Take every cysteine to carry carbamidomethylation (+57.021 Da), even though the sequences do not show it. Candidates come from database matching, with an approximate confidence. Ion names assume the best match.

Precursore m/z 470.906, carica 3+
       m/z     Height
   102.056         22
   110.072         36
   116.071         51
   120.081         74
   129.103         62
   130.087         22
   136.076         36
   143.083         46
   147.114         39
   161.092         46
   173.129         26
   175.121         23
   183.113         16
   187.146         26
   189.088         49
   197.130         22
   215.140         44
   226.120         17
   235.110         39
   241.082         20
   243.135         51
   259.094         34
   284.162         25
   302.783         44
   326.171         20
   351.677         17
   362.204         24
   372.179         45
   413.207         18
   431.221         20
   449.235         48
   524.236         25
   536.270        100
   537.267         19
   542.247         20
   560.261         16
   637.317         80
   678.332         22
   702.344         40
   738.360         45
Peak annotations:
- 147.11: y1 +K
- 362.20: y3 +SQ
- 449.24: y4 +S
- 536.27: y5 +S
- 637.32: y6 +T
- 738.36: y7 +T
- 189.09: b2 +ST
- 431.22: b4 +IE
- 560.26: b5 +E
- 129.10: y1-H2O
- 130.09: y1-NH3
- 284.16: b3-H2O
- 413.21: b4-H2O
- 542.25: b5-H2O
- 161.09: a2
- 372.18: IEE internal
- 102.06: immonium E
Peptide candidates:
#1 STIEEITTSSSQK: firm
Cleavages seen: 9 of 12
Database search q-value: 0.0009
Protein: Alpha-internexin (Ina, P23565)
Location: 492-504
Measured neutral mass: 1409.696 Da
Stretches of unproven order: S1-T2, I3-E4, S11-Q12

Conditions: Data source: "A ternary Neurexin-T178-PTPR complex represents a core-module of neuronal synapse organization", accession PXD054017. The study's record names Mus musculus and Rattus norvegicus. The protein sample was treated with trypsin for digestion. Acquired with HCD fragmentation.